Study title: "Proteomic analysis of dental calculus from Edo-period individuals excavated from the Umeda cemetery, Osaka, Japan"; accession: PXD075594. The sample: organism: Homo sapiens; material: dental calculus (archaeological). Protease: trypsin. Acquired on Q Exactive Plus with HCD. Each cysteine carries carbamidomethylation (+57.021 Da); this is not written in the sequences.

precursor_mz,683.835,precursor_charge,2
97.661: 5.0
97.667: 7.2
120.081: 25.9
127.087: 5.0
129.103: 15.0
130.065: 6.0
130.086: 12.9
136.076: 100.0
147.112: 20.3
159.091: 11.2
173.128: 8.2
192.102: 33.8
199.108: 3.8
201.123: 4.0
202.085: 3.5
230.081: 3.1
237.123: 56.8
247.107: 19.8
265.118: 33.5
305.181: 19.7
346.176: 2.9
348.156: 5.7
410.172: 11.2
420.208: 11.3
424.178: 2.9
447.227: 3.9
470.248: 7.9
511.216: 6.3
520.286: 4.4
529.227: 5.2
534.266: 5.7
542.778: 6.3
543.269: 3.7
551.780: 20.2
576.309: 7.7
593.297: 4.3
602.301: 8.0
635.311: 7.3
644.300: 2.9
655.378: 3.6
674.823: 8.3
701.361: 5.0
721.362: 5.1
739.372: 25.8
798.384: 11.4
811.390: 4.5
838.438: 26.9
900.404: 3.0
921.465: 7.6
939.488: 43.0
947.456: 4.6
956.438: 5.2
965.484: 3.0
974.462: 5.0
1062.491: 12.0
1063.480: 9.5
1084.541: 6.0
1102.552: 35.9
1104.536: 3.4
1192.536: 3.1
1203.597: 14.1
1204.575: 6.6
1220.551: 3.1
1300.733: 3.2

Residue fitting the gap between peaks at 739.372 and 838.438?
Measured gap 99.066 versus residue mass 99.068: a match to valine (V).

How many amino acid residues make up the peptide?
Length: 11 residues.

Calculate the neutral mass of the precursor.
M = (m/z − 1.00728) × 2 = 1365.655 Da.

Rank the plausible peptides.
{"YTYTVYRDGTK": "99%"}

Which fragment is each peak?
{"129.103": "y1-H2O", "130.086": "y1-NH3", "136.076": "imm(Y)", "147.112": "y1", "173.128": "int. TV-CO", "201.123": "int. TV", "237.123": "a2", "247.107": "b2-H2O", "265.118": "b2", "305.181": "y3", "410.172": "b3-H2O", "420.208": "y4", "470.248": "y8^2+", "511.216": "b4-H2O", "520.286": "int. TVYR", "529.227": "b4", "534.266": "int. VYRD", "542.778": "y9-H2O^2+", "543.269": "y9-NH3^2+", "551.780": "y9^2+", "576.309": "y5", "593.297": "y10-H2O^2+", "602.301": "y10^2+", "674.823": "precursor-H2O^2+", "721.362": "y6-H2O", "739.372": "y6", "838.438": "y7", "939.488": "y8", "947.456": "b7", "1062.491": "b8", "1084.541": "y9-H2O", "1102.552": "y9", "1203.597": "y10", "1220.551": "b10"}

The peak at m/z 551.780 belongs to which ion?
m/z 551.780 corresponds to y9^2+, i.e. the last 9 residues (YTVYRDGTK), charge 2+.

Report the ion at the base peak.
The m/z 136.076 peak is imm(Y), meaning the immonium ion of tyrosine.